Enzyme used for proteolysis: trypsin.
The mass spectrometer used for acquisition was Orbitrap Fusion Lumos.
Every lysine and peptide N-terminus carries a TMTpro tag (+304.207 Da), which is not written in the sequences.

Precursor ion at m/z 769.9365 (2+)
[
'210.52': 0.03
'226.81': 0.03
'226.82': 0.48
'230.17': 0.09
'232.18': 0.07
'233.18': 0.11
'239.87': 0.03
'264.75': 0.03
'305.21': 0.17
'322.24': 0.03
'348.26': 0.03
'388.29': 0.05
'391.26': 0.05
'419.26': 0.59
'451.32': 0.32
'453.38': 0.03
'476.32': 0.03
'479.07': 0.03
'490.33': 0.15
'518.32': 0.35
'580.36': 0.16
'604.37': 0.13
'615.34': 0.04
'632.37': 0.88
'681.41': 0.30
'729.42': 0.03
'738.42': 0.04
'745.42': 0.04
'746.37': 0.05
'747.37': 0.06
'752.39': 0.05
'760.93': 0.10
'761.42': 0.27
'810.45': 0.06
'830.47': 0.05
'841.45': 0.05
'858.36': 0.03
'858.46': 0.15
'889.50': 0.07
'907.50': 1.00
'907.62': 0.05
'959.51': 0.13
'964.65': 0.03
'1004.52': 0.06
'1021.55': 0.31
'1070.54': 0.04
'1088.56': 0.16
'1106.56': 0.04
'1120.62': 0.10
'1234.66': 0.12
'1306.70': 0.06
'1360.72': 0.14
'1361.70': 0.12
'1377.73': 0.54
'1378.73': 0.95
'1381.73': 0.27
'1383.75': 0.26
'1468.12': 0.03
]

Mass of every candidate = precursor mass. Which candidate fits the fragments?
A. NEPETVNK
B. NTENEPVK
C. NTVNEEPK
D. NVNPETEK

D, NVNPETEK. b and y ion matches: 4 for A, 4 for B, 4 for C and 14 for D.

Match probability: 99%
Matched peaks:
y1 451.32
y2 580.36
y3 681.41
y4 810.45
y5 907.50
y6 1021.55
y7 1120.62
b1 419.26
b2 518.32
b3 632.37
b4 729.42
b5 858.46
b6 959.51
b7 1088.56
y5-H2O 889.50
y6-NH3 1004.52
b3-NH3 615.34
b7-H2O 1070.54
a1 391.26
a2 490.33
a3 604.37
a5 830.47
precursor-H2O(2+) 760.93
precursor-NH3(2+) 761.42
tag ion 305.21